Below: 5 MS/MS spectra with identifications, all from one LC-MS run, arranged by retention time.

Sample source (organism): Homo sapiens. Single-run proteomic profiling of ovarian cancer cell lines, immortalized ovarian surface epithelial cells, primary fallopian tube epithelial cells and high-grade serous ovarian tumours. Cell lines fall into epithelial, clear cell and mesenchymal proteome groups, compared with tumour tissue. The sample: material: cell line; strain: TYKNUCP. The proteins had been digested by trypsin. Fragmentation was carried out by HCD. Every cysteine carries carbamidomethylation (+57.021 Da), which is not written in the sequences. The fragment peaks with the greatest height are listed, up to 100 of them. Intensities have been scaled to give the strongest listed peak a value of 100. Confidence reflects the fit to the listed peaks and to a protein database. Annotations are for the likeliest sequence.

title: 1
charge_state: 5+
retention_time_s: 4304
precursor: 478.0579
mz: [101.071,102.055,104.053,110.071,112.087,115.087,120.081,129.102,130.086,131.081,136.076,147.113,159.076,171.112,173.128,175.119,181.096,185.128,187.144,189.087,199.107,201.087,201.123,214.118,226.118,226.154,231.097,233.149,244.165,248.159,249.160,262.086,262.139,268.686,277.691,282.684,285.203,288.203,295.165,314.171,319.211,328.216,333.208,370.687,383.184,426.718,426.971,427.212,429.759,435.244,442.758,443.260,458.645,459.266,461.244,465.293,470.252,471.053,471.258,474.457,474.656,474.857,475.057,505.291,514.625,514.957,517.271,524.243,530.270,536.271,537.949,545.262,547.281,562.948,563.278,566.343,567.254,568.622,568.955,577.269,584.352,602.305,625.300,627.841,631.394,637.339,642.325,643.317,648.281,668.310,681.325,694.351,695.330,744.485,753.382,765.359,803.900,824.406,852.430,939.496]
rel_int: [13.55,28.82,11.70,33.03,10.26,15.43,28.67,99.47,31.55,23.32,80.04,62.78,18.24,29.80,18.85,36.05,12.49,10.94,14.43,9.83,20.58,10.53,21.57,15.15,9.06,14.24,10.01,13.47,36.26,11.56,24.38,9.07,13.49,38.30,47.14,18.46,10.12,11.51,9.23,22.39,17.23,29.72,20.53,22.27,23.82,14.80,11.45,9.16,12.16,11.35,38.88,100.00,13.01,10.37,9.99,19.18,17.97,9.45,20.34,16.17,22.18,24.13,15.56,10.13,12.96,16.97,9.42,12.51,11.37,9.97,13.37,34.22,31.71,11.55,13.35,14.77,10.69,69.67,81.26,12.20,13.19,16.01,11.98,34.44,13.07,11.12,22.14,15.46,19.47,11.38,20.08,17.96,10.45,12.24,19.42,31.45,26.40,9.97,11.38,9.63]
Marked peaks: imm(E) at 102.055; imm(R-NH3) at 112.087; y1-H2O at 129.102; y1-NH3 at 130.086; imm(Y) at 136.076; y1 at 147.113; y2-H2O at 226.154; b4-H2O(2+) at 233.149; y2 at 244.165; b5-H2O(2+) at 282.684; b2 at 285.203; b6-H2O(2+) at 333.208; y6(2+) at 383.184; b4-H2O at 465.293; precursor-H2O(5+) at 474.457; precursor-NH3(5+) at 474.656; precursor-NH3(5+) iso1 at 474.857; precursor-NH3(5+) iso2 at 475.057; y13(3+) at 536.271; y4 at 567.254; y14(3+) at 568.622; y14(3+) iso1 at 568.955; y15(3+) at 602.305; y5 at 668.310; y11-NH3(2+) at 695.330; y12(2+) at 753.382; y6 at 765.359; y13(2+) at 803.900; y14(2+) at 852.430
Best candidate: RKPTVTPTVNRENKPTCYPK
Posterior probability: 99%
Runners-up: -

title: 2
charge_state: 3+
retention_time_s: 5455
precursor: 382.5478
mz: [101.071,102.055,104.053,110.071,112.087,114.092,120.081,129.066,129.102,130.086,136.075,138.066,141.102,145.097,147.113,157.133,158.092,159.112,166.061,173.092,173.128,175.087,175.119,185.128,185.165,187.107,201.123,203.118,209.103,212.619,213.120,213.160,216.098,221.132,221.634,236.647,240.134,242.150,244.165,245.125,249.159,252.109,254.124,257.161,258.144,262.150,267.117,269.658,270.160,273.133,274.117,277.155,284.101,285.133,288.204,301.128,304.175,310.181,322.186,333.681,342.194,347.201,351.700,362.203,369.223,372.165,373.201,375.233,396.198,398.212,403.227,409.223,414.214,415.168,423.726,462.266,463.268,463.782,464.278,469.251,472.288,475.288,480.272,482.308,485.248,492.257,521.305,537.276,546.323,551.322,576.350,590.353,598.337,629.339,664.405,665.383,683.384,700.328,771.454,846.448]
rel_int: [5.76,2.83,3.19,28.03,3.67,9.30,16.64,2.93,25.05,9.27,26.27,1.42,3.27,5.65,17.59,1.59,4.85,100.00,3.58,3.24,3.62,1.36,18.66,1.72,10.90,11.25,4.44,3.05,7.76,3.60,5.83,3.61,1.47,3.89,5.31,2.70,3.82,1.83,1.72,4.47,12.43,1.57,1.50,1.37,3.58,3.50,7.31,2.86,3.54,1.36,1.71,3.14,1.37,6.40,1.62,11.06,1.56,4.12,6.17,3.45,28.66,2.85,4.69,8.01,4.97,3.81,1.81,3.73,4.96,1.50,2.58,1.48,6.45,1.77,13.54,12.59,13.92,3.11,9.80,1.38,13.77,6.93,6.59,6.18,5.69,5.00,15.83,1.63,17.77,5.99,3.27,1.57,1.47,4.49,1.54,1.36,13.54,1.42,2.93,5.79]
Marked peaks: imm(Q) at 101.071; imm(H) at 110.071; y1-H2O at 129.102; y1-NH3 at 130.086; imm(Y) at 136.075; y1 at 147.113; internal AL-CO at 157.133; a2 at 159.112; y3-NH3(2+) at 173.092; internal LS-CO at 173.128; internal AL at 185.128; internal VI-CO at 185.165; b2 at 187.107; internal LS at 201.123; internal HA at 209.103; internal VI at 213.160; internal SQ at 216.098; internal IY-CO at 249.159; y2-H2O at 257.161; y2-NH3 at 258.144; internal YH-CO at 273.133; internal IY at 277.155; internal YH at 301.128; internal HAL at 322.186; y6-NH3(2+) at 333.681; y6(2+) at 342.194; y3 at 362.203; internal YHA at 372.165; internal IYH at 414.214; y7(2+) at 423.726; y4 at 475.288; y8(2+) at 480.272; internal IYHA at 485.248; y5 at 546.323; y6 at 683.384; y7 at 846.448
Best candidate: SVIYHALSQK
Posterior probability: 99%
Runners-up: -

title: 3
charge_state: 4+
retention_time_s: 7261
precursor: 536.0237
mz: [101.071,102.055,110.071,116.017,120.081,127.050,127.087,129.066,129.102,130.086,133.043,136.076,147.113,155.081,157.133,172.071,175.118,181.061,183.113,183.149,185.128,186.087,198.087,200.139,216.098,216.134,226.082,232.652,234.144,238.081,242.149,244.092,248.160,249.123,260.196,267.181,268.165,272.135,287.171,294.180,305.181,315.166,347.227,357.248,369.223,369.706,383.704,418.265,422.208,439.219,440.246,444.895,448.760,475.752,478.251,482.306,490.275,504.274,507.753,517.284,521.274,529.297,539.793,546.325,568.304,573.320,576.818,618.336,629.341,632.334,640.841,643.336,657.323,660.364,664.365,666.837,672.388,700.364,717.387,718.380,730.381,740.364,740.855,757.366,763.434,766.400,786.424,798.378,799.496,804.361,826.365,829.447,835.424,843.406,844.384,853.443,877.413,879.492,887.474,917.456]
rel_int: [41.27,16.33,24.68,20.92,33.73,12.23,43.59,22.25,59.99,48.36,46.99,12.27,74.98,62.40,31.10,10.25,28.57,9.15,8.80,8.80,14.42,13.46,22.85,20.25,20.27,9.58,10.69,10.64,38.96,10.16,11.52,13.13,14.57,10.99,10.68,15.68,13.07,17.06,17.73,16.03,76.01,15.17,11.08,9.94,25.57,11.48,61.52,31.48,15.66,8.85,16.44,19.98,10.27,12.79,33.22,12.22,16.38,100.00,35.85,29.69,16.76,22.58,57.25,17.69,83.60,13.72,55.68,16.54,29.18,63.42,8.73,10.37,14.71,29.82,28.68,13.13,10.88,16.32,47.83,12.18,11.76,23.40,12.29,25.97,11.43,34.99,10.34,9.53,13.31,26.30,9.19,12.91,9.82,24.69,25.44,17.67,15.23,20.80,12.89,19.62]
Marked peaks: imm(Q) at 101.071; imm(E) at 102.055; imm(H) at 110.071; y1-H2O at 129.102; y1-NH3 at 130.086; imm(C(cam)) at 133.043; y1 at 147.113; y2 at 248.160; y3-H2O at 287.171; y3 at 305.181; b6(2+) at 383.704; y4 at 418.265; b7(2+) at 440.246; b8(2+) at 504.274; y5-NH3 at 529.297; b9(2+) at 539.793; y5 at 546.325; b10(2+) at 568.304; b5 at 629.341; b11(2+) at 632.334; y6-NH3 at 643.336; y6 at 660.364; y7-NH3 at 700.364; y7 at 717.387; b13(2+) at 740.855; b6 at 766.400; y16-H2O(2+) at 853.443; y8 at 877.413; b7 at 879.492
Best candidate: MREIVHIQAGQCGNQIGTK as its M+1 isotope
Posterior probability: 90%
Runners-up: -

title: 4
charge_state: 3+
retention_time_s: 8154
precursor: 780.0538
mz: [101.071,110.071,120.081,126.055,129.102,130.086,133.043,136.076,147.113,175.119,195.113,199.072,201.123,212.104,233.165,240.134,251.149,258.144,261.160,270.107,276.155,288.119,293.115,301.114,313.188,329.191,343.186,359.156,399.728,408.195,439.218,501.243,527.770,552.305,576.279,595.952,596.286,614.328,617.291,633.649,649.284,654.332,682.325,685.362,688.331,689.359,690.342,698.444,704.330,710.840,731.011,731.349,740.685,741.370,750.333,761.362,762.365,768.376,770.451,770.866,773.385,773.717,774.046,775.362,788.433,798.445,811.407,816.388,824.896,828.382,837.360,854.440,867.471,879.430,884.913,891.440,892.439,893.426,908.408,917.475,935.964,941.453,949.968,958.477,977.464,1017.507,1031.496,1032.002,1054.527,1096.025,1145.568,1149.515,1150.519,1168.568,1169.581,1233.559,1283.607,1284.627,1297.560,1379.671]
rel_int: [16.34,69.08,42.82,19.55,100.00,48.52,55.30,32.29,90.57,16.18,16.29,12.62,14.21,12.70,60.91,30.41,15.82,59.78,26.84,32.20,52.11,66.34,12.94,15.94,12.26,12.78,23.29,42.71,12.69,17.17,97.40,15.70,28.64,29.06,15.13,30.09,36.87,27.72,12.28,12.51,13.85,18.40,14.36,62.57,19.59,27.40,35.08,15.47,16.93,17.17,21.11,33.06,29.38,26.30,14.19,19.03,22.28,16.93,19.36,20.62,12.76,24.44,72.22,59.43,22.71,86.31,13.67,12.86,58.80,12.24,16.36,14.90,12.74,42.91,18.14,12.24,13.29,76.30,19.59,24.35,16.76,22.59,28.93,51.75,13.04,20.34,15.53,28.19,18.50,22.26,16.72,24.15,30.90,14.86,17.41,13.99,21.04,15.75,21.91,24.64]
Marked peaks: imm(Q) at 101.071; imm(H) at 110.071; y1-H2O at 129.102; y1-NH3 at 130.086; imm(C(cam)) at 133.043; imm(Y) at 136.076; y1 at 147.113; internal PN at 212.104; internal HI at 251.149; y2-H2O at 258.144; y2 at 276.155; internal YE at 293.115; internal QIA at 313.188; b6(2+) at 343.186; b7(2+) at 399.728; y3 at 439.218; b4 at 501.243; y8(2+) at 527.770; y4 at 552.305; b10-H2O(2+) at 576.279; b5 at 614.328; b6 at 685.362; y5 at 689.359; y11(2+) at 690.342; b12(2+) at 710.840; y12-H2O(2+) at 761.362; a7 at 770.451; precursor-H2O(3+) at 773.717; precursor-NH3(3+) at 774.046; b13(2+) at 775.362; y6 at 788.433; b7 at 798.445; b14-NH3(2+) at 816.388; b14(2+) at 824.896; b15-NH3(2+) at 884.913; b15(2+) at 893.426; y7 at 917.475; b8-NH3 at 941.453; b16(2+) at 949.968; b8 at 958.477; b17(2+) at 1031.496; b17(2+) iso1 at 1032.002; y8 at 1054.527; b18(2+) at 1096.025; y9 at 1168.568; b10 at 1169.581; b11 at 1283.607; y11 at 1379.671
Best candidate: DRTQIAICPNNHEVHIYEK as its M+1 isotope
Posterior probability: 90%
Runners-up: -

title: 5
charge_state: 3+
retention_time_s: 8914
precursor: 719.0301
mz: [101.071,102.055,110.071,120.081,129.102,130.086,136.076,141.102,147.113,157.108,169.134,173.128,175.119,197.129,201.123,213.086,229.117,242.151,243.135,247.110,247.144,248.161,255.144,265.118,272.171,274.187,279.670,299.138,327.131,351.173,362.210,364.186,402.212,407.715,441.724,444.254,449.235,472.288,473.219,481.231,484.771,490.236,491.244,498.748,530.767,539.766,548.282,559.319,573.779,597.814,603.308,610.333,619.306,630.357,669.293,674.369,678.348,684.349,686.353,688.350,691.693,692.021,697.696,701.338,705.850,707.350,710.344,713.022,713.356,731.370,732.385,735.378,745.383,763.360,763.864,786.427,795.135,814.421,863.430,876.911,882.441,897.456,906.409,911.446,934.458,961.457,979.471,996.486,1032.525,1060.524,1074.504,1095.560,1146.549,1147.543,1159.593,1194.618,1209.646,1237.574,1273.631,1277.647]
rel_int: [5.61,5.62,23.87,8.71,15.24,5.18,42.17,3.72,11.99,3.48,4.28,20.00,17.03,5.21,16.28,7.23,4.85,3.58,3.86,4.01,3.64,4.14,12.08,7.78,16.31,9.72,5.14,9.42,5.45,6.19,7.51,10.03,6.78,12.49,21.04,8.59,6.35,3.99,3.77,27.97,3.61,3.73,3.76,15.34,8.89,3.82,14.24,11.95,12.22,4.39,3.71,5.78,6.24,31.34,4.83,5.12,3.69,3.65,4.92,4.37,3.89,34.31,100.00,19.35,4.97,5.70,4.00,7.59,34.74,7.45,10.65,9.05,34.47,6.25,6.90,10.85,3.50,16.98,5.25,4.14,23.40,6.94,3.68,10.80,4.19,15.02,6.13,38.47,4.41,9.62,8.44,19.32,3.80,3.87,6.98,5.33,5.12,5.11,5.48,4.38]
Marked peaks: imm(H) at 110.071; y1-H2O at 157.108; internal LS-CO at 173.128; y1 at 175.119; internal LS at 201.123; internal M(+15.99)V at 247.110; y2-NH3 at 255.144; y2 at 272.171; b6(2+) at 351.173; y7-H2O(2+) at 364.186; b7(2+) at 407.715; y8(2+) at 441.724; b4 at 444.254; y4 at 472.288; b8(2+) at 481.231; y9-NH3(2+) at 490.236; y9(2+) at 498.748; b9(2+) at 530.767; y10-NH3(2+) at 539.766; y10(2+) at 548.282; y5 at 559.319; y11(2+) at 597.814; y6 at 630.357; precursor-CH4SO(3+) at 697.696; b6 at 701.338; b12(2+) at 705.850; precursor-H2O(3+) at 713.022; precursor-NH3(3+) at 713.356; y7 at 745.383; b13(2+) at 763.360; b13(2+) iso1 at 763.864; a7 at 786.427; b7 at 814.421; b16-H2O(2+) at 876.911; y8 at 882.441; b8-CH4SO at 897.456; b8 at 961.457; y9 at 996.486; a9 at 1032.525; b9 at 1060.524; y10 at 1095.560; b10 at 1159.593; y11 at 1194.618; b11-CH4SO at 1209.646; b11 at 1273.631
Best candidate: RLSSPCIM(+15.99)VVNHDASSIPR
Posterior probability: 99%
Runners-up: -